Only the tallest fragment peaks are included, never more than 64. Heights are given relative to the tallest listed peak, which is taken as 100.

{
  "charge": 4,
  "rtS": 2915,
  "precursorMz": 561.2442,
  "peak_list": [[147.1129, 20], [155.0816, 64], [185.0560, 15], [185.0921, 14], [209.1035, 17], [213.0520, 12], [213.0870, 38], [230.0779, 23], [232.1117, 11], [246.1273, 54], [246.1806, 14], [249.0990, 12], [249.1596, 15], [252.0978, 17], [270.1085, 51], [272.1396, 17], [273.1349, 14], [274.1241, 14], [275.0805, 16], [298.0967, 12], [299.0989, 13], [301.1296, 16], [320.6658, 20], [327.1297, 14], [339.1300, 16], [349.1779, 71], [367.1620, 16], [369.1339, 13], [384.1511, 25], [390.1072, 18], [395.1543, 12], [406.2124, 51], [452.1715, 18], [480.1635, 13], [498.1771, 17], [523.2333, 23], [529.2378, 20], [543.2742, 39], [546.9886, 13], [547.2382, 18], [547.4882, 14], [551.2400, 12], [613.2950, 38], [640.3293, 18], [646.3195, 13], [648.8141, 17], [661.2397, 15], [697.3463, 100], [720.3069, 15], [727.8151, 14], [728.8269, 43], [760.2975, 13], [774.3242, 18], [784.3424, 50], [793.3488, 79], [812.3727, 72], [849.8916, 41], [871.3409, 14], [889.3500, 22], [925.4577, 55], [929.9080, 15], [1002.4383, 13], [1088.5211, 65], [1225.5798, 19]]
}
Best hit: GPDNC(+57.02)IQ(+0.98)C(+57.02)AHYIDGPHC(+57.02)VK [secure]
Modifications: carbamidomethylation on C5, deamidation on Q7, carbamidomethylation on C8 and carbamidomethylation on C17
Calculated mass: 2240.9401 Da
Intensity explained: 82%
Backbone bonds with an ion: 18 of 18
Source protein: Epidermal growth factor receptor (EGFR, P00533)
Position in protein: 575-593
Neutral mass: 2240.948 Da
Fragment ions: 147.1129 [y1] | 155.0816 [b2] | 185.0921 [internal PD-CO] | 209.1035 [internal AH] | 213.0870 [internal PD] | 230.0779 [internal DN] | 246.1273 [internal C(+57.02)I-CO] | 246.1806 [y2] | 252.0978 [b3-H2O] | 270.1085 [b3] | 272.1396 [y4++] | 273.1349 [internal HY-CO] | 274.1241 [internal C(+57.02)I] | 275.0805 [internal NC(+57.02)] | 298.0967 [internal HC(+57.02)] | 301.1296 [internal HY] | 320.6658 [y5++] | 327.1297 [internal PDN] | 349.1779 [y6++] | 369.1339 [internal C(+57.02)AH] | 384.1511 [b4] | 390.1072 [internal DNC(+57.02)] | 406.2124 [y3] | 452.1715 [internal GPHC(+57.02)] | 498.1771 [internal Q(+0.98)C(+57.02)AH] | 529.2378 [y13+++] | 543.2742 [y4] | 546.9886 [y18++++] | 547.2382 [y18++++ M+1] | 547.4882 [y18++++ M+2] | 613.2950 [y10++] | 640.3293 [y5] | 648.8141 [y11++] | 697.3463 [y6] | 728.8269 [y12++] | 784.3424 [y13-H2O++] | 793.3488 [y13++] | 812.3727 [y7] | 849.8916 [y14++] | 925.4577 [y8] | 929.9080 [y15++] | 1088.5211 [y9] | 1225.5798 [y10]

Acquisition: The sample originates from Homo sapiens. Recorded for this sample: material: cells; genotype: wild type EGFR; extract: EGFR immunoprecipitate; method: AP-MS, Q Exactive. The proteins were cleaved with trypsin. Frag. method: HCD.